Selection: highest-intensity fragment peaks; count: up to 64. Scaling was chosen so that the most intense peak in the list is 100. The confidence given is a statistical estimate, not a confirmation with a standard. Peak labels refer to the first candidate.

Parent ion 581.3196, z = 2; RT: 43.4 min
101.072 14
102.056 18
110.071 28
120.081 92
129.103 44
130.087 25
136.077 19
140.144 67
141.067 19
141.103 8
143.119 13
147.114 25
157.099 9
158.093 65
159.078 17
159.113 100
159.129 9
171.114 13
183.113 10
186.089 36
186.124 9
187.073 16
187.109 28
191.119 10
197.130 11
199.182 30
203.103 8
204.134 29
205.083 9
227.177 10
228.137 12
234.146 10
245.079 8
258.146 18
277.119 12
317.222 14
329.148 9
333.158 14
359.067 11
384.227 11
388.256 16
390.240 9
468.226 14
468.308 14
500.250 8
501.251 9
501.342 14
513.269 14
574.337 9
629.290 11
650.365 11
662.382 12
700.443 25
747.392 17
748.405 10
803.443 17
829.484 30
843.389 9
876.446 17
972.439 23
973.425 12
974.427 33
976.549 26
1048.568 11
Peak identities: 147.114 [y1+] | 204.134 [y2+] | 317.222 [y3+] | 388.256 [y4+] | 501.342 [y5+] | 700.443 [y7+] | 829.484 [y8+] | 976.549 [y9+] | 186.089 [b2+] | 333.158 [b3+] | 129.103 [y1-H2O+] | 130.087 [y1-NH3+] | 186.124 [y2-H2O+] | 187.109 [y2-NH3+] | 158.093 [a2+] | 329.148 [int. EAQ] | 384.227 [int. AQIA] | 101.072 [immonium Q] | 102.056 [immonium E] | 120.081 [immonium F]
Possible identities:
- NAFEAQIALGK (prob. 99%)
PTMs: none | Molecular formula: C52H84N14O16 | Mass error: +4.9 ppm | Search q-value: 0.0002 | Taxon: Saccharomyces cerevisiae | Observed mass: 1160.625 Da | Order taken from the database: N1-A2, A5-Q6

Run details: Sample species: Saccharomyces cerevisiae. The sample: material: mitochondria; genotype: wild type; method: Orbitrap Exploris 480, DDA positive mode. Proteolysis was carried out with trypsin. Fragmentation by HCD.